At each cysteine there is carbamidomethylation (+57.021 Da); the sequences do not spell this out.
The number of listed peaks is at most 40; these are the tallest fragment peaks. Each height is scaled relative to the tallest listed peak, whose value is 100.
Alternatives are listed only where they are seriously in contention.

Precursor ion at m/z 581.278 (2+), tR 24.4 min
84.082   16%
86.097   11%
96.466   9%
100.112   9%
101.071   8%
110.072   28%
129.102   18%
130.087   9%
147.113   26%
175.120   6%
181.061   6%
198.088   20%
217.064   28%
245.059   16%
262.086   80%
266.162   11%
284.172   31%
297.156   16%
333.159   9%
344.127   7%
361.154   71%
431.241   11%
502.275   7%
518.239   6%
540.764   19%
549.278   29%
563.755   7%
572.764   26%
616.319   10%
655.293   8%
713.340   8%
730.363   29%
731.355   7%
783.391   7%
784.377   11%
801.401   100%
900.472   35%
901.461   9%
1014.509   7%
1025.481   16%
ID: M(+15.99)NVANNAFHK - almost certain
Elemental formula: C49H76N16O15S; Cleavages seen: 9 of 9; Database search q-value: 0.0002; Neutral mass: 1160.541 Da
Annotated peaks:
84.082   16% [imm K-NH3]
86.097   11% [?]
96.466   9% [?]
100.112   9% [?]
101.071   8% [?]
110.072   28% [imm H]
129.102   18% [y1-H2O]
130.087   9% [y1-NH3]
147.113   26% [y1]
175.120   6% [?]
181.061   6% [?]
198.088   20% [b2-CH4SO]
217.064   28% [?]
245.059   16% [b2-NH3]
262.086   80% [b2]
266.162   11% [y2-H2O]
284.172   31% [y2]
297.156   16% [b3-CH4SO]
333.159   9% [a3]
344.127   7% [b3-NH3]
361.154   71% [b3]
431.241   11% [y3]
502.275   7% [y4]
518.239   6% [?]
540.764   19% [?]
549.278   29% [prec-CH4SO++]
563.755   7% [?]
572.764   26% [prec-NH3++]
616.319   10% [y5]
655.293   8% [?]
713.340   8% [y6-NH3]
730.363   29% [y6]
731.355   7% [?]
783.391   7% [?]
784.377   11% [y7-NH3]
801.401   100% [y7]
900.472   35% [y8]
901.461   9% [?]
1014.509   7% [y9]
1025.481   16% [?]

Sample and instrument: The study's record names Caenorhabditis briggsae and Pristionchus pacificus. Gravid adult lysate immunoprecipitation; short SDS-PAGE run, in-gel trypsin digestion, StageTip desalting; nano-LC C18 94 min gradient on Q Exactive Plus, top 10 data-dependent acquisition, label-free quantification with MaxQuant. Experimental condition: material: whole animals (gravid adults); genotype: wild type; treatment: IgG control (rabbit IgG); time: adult; extract: immunoprecipitation. The protease here was trypsin. The instrument in this experiment was Q Exactive Plus; ions were fragmented by HCD.